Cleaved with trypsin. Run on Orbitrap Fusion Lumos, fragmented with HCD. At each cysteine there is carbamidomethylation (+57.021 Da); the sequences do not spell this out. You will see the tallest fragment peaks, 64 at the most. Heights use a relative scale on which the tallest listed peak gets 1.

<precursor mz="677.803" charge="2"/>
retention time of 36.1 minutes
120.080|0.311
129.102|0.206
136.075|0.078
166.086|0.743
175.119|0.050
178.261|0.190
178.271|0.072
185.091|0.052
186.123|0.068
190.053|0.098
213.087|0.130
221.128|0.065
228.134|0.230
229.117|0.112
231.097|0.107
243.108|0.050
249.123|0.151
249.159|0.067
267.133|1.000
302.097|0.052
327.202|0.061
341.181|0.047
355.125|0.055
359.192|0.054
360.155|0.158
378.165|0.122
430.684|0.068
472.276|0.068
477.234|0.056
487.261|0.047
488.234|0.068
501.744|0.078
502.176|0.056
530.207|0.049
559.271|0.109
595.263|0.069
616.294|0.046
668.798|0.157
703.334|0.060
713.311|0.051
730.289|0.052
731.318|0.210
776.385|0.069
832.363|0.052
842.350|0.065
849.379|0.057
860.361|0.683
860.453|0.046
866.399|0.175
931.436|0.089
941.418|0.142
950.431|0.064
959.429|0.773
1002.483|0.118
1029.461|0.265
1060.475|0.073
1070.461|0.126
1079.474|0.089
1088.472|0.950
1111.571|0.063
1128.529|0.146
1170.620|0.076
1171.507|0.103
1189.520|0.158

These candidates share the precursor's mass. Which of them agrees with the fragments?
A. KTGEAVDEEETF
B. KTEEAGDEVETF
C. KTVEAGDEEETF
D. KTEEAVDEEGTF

KTEEAGDEVETF, candidate B. Matched b and y ions: 7 for A, 13 for B, 6 for C and 8 for D.

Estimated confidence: very high
Assignments:
120.08  F immonium
166.09  y1
213.09  TE-H2O internal
229.12  EV internal
231.10  TE internal
249.12  y2-H2O
267.13  y2
302.10  GDE internal
341.18  b3-H2O
359.19  b3
378.17  y3-H2O
430.68  b8 2+
477.23  y4-H2O
488.23  b4
559.27  b5
595.26  b11 2+
616.29  b6
668.80  parent-H2O 2+
713.31  b7-H2O
731.32  b7
832.36  a8
842.35  b8-H2O
860.36  b8
931.44  a9
941.42  b9-H2O
959.43  b9
1060.48  a10
1070.46  b10-H2O
1088.47  b10
1171.51  b11-H2O
1189.52  b11